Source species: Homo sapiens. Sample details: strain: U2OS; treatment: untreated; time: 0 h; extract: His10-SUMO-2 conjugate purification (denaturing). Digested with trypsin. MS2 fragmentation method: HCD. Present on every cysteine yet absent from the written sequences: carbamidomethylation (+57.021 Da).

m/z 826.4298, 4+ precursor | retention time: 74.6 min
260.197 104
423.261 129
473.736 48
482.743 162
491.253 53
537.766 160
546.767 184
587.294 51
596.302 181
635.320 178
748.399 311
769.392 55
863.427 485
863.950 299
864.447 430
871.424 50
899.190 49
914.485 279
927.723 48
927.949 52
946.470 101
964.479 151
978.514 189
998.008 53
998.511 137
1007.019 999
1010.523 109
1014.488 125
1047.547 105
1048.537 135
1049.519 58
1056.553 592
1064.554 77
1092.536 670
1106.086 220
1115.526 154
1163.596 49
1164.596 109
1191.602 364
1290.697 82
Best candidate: VRDTYLDTQVVGQTGVIRSVTGGMCSVYLK (prob. 99%)
Elemental formula: C142H236N40O46S2
Calculated mass: 3301.6799 Da
Error: +3.1 ppm
Share of listed intensity explained: 89%
From protein: Transcription elongation factor SPT5 (SUPT5H, O00267)
Location: 988-1017
Taxon: Homo sapiens
Order not shown by the fragments: V1-Y5, G15-V20, G22-M24, C25-V27, L29-K30
Peak identities:
* 260.197 = y2
* 423.261 = y3
* 473.736 = b8-H2O++
* 482.743 = b8++
* 537.766 = b9-H2O++
* 546.767 = b9++
* 587.294 = b10-H2O++
* 596.302 = b10++
* 635.320 = b5
* 748.399 = b6
* 769.392 = y6
* 863.427 = b7
* 863.950 = y16++
* 864.447 = y16++ isotope
* 914.485 = y17++
* 946.470 = b8-H2O
* 964.479 = b8
* 978.514 = y18++
* 998.008 = y19-H2O++
* 998.511 = y19-NH3++
* 1007.019 = y19++
* 1014.488 = y9
* 1047.547 = y20-H2O++
* 1056.553 = y20++
* 1092.536 = b9
* 1106.086 = y21++
* 1115.526 = y10
* 1191.602 = b10